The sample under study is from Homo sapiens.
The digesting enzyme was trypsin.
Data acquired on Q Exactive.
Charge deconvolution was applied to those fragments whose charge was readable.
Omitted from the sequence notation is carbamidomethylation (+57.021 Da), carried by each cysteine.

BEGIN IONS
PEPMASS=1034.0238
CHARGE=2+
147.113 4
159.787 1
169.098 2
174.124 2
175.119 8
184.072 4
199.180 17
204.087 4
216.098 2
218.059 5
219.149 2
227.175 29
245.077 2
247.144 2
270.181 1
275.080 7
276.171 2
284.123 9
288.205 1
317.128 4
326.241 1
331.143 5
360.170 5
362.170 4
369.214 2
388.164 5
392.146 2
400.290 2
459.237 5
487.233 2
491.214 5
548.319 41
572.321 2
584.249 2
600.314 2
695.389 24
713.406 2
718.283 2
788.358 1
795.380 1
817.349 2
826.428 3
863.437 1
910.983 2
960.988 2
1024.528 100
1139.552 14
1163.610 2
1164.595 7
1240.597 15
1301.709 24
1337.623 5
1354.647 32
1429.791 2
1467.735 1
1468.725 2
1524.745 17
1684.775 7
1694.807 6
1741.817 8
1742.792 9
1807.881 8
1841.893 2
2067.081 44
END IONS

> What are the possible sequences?
LLVGCGLNTDPTMFPYLR
How sure: very high

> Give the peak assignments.
y1: 175.119
y2: 288.205
y4: 548.319
y5: 695.389
y6: 826.428
y8: 1024.528
y9: 1139.552
y10: 1240.597
y11: 1354.647
y12: 1467.735
y13: 1524.745
y14: 1684.775
y15: 1741.817
b2: 227.175
b3: 326.241
b6: 600.314
b7: 713.406
y11-NH3: 1337.623
a2: 199.180
a6: 572.321
internal NT: 216.098
internal GC: 218.059
internal LVG: 270.181
internal GCG: 275.080
internal VGC: 317.128
internal CGL: 331.143
internal GCGL: 388.164

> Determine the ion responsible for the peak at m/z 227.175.
m/z 227.175 represents b2, namely the first 2 residues (LL), charge 1+.

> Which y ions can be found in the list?
y1, y2, y4, y5, y6, y8, y9, y10, y11, y12, y13, y14 and y15.

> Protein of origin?
5'-3' exonuclease PLD4 (PLD4, Q96BZ4), residues 375 to 392.

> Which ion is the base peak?
m/z 1024.528: y8, the last 8 residues (PTMFPYLR), charge 1+.